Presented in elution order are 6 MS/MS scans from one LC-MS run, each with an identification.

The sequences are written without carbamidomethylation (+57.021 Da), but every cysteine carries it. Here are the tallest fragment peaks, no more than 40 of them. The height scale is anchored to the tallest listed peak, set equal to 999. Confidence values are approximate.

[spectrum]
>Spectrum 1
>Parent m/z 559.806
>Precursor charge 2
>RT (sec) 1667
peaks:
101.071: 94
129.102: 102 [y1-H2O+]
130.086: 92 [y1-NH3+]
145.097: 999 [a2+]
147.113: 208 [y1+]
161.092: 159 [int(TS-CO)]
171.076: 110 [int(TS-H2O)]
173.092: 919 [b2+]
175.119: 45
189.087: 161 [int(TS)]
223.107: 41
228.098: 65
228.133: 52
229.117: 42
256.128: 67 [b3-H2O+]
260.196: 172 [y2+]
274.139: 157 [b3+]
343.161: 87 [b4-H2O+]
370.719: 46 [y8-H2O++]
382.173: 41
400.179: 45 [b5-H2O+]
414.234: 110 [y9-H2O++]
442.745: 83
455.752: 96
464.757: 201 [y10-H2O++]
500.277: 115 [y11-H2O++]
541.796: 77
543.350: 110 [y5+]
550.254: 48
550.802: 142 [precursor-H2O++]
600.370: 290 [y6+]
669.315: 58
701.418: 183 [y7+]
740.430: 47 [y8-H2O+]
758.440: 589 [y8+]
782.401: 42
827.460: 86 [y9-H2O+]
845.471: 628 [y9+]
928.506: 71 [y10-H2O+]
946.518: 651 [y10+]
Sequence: TATSGTGPSVIK (0.99)
Modified residues: none; Elemental formula: C47H83N13O18; Intensity explained: 89%

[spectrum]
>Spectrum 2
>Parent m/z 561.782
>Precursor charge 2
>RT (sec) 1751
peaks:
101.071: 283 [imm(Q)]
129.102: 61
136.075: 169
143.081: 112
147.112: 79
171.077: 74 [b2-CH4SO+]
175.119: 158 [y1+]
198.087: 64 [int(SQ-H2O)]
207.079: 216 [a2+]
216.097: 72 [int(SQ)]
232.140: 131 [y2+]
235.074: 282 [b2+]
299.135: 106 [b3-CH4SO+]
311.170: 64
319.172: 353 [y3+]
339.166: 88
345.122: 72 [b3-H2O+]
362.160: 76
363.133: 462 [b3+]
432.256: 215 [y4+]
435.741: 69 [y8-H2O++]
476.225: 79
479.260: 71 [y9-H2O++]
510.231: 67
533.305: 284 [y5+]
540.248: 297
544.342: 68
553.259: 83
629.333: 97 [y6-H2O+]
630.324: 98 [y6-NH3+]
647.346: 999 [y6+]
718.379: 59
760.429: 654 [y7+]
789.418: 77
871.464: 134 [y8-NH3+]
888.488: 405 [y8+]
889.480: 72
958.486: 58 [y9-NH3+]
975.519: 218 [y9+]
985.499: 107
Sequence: M[Oxidation]SQINTLSGR (0.99)
Modified residues: oxidation on M1; Elemental formula: C44H79N15O17S; Intensity explained: 78%

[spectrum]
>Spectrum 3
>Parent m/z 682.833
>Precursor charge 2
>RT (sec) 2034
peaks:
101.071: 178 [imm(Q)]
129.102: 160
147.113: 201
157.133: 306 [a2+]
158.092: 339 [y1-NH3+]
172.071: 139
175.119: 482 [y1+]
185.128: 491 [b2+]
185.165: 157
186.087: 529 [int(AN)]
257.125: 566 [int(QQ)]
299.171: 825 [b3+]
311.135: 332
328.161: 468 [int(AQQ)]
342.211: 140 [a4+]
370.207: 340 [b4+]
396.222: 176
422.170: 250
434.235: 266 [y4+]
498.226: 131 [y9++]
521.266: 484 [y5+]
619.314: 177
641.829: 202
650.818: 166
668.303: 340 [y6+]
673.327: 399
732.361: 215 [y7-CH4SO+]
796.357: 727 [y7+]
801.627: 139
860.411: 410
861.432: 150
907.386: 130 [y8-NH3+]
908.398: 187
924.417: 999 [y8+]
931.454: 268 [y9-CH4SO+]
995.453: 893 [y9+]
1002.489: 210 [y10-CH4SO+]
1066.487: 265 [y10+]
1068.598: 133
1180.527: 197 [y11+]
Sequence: IANAAQQM[Oxidation]SSATR (0.99)
Modified residues: oxidation on M8; Elemental formula: C53H93N19O21S; Intensity explained: 74%

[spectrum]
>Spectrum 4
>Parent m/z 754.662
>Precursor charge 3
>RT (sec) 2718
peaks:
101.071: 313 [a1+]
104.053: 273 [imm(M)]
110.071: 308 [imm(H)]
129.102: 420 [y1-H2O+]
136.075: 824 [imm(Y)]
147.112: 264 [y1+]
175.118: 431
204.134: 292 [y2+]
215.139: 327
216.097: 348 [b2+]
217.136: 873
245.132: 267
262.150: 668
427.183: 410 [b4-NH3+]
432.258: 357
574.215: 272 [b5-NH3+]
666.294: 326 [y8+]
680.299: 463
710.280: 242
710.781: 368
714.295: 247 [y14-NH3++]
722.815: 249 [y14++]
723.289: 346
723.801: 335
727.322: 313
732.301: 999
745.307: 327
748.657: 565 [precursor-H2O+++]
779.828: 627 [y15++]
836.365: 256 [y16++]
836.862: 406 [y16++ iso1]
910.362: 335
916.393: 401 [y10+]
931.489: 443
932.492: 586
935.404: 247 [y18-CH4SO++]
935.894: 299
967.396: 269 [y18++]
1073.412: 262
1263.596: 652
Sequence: QSIDM[Oxidation]INNYNHYSGSSSGSGK (0.90)
Modified residues: oxidation on M5; Elemental formula: C92H140N28O37S; Intensity explained: 45%

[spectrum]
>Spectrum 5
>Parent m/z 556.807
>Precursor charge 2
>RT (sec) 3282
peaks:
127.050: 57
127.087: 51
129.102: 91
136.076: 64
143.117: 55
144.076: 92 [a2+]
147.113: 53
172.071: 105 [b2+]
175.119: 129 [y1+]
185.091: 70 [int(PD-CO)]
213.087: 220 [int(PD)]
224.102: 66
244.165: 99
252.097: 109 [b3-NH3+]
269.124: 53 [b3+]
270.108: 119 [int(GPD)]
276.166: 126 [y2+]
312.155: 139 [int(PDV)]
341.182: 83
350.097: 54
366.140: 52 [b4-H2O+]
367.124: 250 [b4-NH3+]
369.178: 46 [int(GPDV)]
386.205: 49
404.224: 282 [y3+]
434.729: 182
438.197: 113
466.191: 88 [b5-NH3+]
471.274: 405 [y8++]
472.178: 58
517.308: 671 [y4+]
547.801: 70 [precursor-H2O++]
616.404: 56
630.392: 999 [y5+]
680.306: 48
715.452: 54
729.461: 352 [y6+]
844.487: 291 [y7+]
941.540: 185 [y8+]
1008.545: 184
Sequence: NGPDVLLQTR (0.99)
Modified residues: none; Elemental formula: C47H81N15O16; Intensity explained: 77%

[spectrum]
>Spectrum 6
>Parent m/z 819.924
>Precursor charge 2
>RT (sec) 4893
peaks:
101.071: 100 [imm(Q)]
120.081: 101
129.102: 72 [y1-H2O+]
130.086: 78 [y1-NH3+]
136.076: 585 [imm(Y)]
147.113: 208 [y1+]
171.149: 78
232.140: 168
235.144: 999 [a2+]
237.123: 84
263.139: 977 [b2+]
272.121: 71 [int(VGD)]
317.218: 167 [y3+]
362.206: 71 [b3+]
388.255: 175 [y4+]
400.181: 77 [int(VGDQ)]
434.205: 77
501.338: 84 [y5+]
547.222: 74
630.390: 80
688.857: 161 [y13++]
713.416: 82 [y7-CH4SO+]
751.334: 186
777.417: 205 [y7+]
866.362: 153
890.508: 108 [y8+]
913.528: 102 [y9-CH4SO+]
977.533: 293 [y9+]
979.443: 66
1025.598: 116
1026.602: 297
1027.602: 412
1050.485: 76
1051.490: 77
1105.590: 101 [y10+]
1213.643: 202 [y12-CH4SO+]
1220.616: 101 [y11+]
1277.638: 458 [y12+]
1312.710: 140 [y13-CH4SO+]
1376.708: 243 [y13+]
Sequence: YVVGDQSIM[Oxidation]ELAGIK (0.99)
Modified residues: oxidation on M9; Elemental formula: C72H119N17O24S; Intensity explained: 74%

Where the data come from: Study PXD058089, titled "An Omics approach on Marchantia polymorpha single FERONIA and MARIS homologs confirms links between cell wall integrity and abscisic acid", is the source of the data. Derived from Marchantia polymorpha. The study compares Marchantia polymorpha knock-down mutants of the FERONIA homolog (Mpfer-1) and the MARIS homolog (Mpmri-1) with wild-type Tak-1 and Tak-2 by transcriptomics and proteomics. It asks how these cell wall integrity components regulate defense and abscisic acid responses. Sample conditions: run type: fraction series; material: thallus with rhizoids; pooled conditions: Tak-1, Tak-2, Mpfer-1, Mpmri-1; extract: strong cation exchange fractionation; fraction: SCX fraction 5. The sample was digested using trypsin. Acquired on Q Exactive Plus with HCD.